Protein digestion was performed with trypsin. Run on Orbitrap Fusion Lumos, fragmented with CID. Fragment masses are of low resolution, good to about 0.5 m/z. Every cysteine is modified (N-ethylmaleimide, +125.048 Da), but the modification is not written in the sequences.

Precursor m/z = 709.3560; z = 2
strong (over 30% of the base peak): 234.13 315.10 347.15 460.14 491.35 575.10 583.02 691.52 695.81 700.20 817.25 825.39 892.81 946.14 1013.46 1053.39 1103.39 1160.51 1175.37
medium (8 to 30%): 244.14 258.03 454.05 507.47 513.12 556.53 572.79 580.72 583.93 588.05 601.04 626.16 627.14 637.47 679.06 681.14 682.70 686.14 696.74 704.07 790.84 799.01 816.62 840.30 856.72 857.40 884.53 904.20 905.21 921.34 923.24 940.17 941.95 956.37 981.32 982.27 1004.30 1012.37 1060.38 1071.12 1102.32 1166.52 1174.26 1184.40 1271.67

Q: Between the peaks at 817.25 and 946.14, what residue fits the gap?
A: The gap is 128.89, which matches glutamate (E), residue mass 129.04.

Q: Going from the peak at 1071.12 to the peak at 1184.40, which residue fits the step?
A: Delta = 113.28; match: leucine or isoleucine (L/I) (residue mass 113.08).

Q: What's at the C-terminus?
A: Lysine, symbol K.

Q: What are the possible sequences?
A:
#1 ELDNELEDILSK (confident)

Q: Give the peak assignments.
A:
mz,ion
234.13,y2
347.15,y3
460.14,y4
575.10,y5
704.07,y6
817.25,y7
946.14,y8
1060.38,y9
1175.37,y10
588.05,y10^2+
601.04,b5
1071.12,b9
1184.40,b10
454.05,b4-H2O
583.02,b5-H2O
940.17,b8-H2O
1053.39,b9-H2O
1166.52,b10-H2O
686.14,y6-H2O or a6
700.20,prec-H2O^2+

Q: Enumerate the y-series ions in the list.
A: y2, y3, y4, y5, y6, y7, y8, y9 and y10.

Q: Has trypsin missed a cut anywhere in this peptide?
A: No missed sites.